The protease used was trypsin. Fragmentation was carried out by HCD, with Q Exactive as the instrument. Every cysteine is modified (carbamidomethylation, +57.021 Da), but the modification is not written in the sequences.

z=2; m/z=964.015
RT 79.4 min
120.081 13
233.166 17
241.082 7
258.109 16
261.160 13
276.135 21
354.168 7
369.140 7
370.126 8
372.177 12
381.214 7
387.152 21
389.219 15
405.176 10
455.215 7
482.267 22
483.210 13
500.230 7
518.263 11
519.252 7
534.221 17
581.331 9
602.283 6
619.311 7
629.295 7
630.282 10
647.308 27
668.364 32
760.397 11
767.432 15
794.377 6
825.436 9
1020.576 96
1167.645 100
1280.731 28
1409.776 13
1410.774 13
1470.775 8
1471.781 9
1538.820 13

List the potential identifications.
IFQEEIFGPVVSVTSFK
Confidence: 99%
Other candidates: none

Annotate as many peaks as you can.
* 381.214 = y_3
* 482.267 = y_4
* 581.331 = y_5
* 668.364 = y_6
* 767.432 = y_7
* 1020.576 = y_10
* 1167.645 = y_11
* 1280.731 = y_12
* 1409.776 = y_13
* 1538.820 = y_14
* 261.160 = b_2
* 389.219 = b_3
* 518.263 = b_4
* 647.308 = b_5
* 760.397 = b_6
* 629.295 = b_5-H2O
* 630.282 = b_5-NH3
* 233.166 = a_2
* 619.311 = a_5
* 258.109 = internal QE
* 276.135 = internal FQ
* 354.168 = internal EEI-H2O
* 369.140 = internal QEE-H2O
* 372.177 = internal EEI
* 387.152 = internal QEE
* 405.176 = internal FQE
* 534.221 = internal FQEE
* 120.081 = imm. F
* 1410.774 = y_13 isotope

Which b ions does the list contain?
b2, b3, b4, b5 and b6.

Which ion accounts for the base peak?
It is y_11 at m/z 1167.645: the last 11 residues (FGPVVSVTSFK), charge 1+.

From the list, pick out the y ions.
y3, y4, y5, y6, y7, y10, y11, y12, y13 and y14.

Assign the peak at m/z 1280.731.
m/z: 1280.731 | Ion: y_12 | Description: the last 12 residues (IFGPVVSVTSFK), charge 1+